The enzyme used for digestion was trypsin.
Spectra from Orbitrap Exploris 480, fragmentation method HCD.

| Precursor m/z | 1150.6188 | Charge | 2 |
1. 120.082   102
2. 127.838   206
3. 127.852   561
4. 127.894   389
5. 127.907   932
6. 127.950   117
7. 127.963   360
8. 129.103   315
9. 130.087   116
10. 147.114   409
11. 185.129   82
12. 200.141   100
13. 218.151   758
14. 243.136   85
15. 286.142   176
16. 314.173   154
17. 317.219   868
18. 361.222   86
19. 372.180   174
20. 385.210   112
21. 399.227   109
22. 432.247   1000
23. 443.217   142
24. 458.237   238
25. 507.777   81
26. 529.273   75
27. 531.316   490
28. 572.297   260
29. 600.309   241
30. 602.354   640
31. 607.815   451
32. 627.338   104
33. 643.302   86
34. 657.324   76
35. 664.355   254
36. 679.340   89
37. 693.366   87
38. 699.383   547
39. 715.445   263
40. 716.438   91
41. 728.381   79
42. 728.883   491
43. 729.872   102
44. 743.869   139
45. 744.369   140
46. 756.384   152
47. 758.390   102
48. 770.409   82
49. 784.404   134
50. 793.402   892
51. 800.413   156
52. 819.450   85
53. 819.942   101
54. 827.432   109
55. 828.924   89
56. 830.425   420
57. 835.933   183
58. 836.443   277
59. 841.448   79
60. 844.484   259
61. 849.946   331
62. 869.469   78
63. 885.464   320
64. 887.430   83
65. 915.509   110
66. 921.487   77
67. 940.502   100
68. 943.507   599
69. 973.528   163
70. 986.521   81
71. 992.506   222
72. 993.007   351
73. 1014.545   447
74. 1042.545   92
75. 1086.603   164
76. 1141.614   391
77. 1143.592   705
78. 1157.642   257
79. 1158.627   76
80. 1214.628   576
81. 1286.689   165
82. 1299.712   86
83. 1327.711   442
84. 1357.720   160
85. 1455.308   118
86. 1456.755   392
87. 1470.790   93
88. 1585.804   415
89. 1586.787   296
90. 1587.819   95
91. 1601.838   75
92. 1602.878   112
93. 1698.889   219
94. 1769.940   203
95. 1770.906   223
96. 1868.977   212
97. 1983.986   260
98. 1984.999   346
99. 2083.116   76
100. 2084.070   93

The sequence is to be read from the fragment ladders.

Taking the precursor at m/z 1150.6188 with its charge of 2+, we get a neutral mass of 2299.223 Da.

y series, read from the C-terminus, starting from water plus a proton (19.018):
y1 147.114: +128.096 = K
y2 218.151: +71.037 = A
y3 317.219: +99.068 = V
y4 432.247: +115.028 = D
y5 531.316: +99.069 = V
y6 602.354: +71.038 = A
y7 715.445: +113.091 = L/I
y8 844.484: +129.039 = E
y9 973.528: +129.044 = E
y10 1086.603: +113.075 = L/I
y11 1157.642: +71.039 = A
y12 1286.689: +129.047 = E
y13 1357.720: +71.031 = A
y15 1601.838: +244.118 = possibly F + P, or L/I + M
Gap from the last y ion to MH+: 698.39 = a stretch of undetermined residues

We read the b series from the N-terminus, starting from a proton (1.007):
b(n) 458.237: +457.230 = a stretch of undetermined residues
b(n) 529.273: +71.036 = A
b(n) 600.309: +71.036 = A
b(n) 699.383: +99.074 = V
b(n) 830.425: +131.042 = M
b(n) 943.507: +113.082 = L/I
b(n) 1014.545: +71.038 = A
b(n) 1143.592: +129.047 = E
b(n) 1214.628: +71.036 = A
b(n) 1327.711: +113.083 = L/I
b(n) 1456.755: +129.044 = E
b(n) 1585.804: +129.049 = E
b(n) 1698.889: +113.085 = L/I
b(n) 1769.940: +71.051 = A

So far the sequence reads [457.230]AAVMLAEALEELAVDVAK, with masses in place of the unread parts. Leu and Ile weigh the same, so both are written L.

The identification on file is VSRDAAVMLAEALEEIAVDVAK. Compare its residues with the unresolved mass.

VSRD accounts for the 457.230 gap (calc. 457.228).
The whole peptide comes to 2299.209 Da, against 2299.223 measured.

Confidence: 0.99
Assignments: 129.103: y1-H2O, 130.087: y1-NH3, 147.114: y1, 185.129: LA internal, 200.141: y2-H2O, 218.151: y2, 243.136: LE internal, 286.142: AVD internal, 314.173: LAE internal, 317.219: y3, 372.180: LEE internal, 385.210: LAEA internal, 399.227: IAVD internal, 432.247: y4, 443.217: EALE internal, 458.237: b4, 529.273: b5, 531.316: y5, 572.297: b11++, 600.309: b6, 602.354: y6, 607.815: b12++, 664.355: b13++, 699.383: b7, 715.445: y7, 728.883: b14++, 784.404: b15-H2O++, 793.402: b15++, 830.425: b8, 844.484: y8, 849.946: b16++, 885.464: b17++, 915.509: a9, 943.507: b9, 973.528: y9, 992.506: b19++, 993.007: b19++ iso1, 1014.545: b10, 1086.603: y10, 1141.614: prec-H2O++, 1143.592: b11, 1157.642: y11, 1214.628: b12, 1286.689: y12, 1299.712: a13, 1327.711: b13, 1357.720: y13, 1456.755: b14, 1585.804: b15, 1601.838: y15, 1698.889: b16, 1769.940: b17, 1868.977: b18, 1983.986: b19, 1984.999: b19 iso1